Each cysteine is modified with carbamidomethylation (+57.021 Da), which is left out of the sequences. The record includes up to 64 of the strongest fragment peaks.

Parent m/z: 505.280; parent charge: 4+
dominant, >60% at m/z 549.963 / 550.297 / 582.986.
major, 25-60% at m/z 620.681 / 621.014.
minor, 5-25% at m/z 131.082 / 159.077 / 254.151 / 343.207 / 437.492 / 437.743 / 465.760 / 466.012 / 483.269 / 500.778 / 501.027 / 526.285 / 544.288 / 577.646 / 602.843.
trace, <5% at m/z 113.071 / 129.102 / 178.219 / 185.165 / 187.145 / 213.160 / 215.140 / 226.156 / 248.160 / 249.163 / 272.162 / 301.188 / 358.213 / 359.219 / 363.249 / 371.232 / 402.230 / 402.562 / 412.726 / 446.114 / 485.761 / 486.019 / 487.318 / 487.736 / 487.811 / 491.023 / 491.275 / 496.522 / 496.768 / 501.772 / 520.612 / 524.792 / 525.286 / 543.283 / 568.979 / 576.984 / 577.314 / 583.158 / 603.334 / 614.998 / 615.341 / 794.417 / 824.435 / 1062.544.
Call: GTIVAEKDRPHEGTRPVR
Probability correct: 99%
Calculated monoisotopic mass: 2017.0817 Da; Matched intensity: 87%; Bond coverage: 11 of 17; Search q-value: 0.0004
Ion assignments: 131.082 -> a2; 159.077 -> b2; 185.165 -> int. IV-CO; 187.145 -> int. TI-CO; 213.160 -> int. IV; 215.140 -> int. TI; 254.151 -> b3-H2O; 272.162 -> b3; 343.207 -> y6^2+; 371.232 -> b4; 402.230 -> y10^3+; 402.562 -> y10^3+ M+1; 437.492 -> y15^4+; 437.743 -> y15^4+ M+1; 465.760 -> y16^4+; 466.012 -> y16^4+ M+1; 483.269 -> y12^3+; 485.761 -> b9^2+; 491.023 -> y17^4+; 491.275 -> y17^4+ M+1; 500.778 -> parent-H2O^4+; 501.027 -> parent-NH3^4+; 524.792 -> y9^2+; 525.286 -> b10-H2O^2+; 526.285 -> y13^3+; 549.963 -> b15^3+; 550.297 -> b15^3+ M+1; 582.986 -> y15^3+; 602.843 -> y10^2+; 615.341 -> b17^3+; 620.681 -> y16^3+; 621.014 -> y16^3+ M+1; 824.435 -> b15^2+

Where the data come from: The sample was digested using trypsin. Fragment spectra were generated by HCD and measured on Orbitrap Fusion Lumos.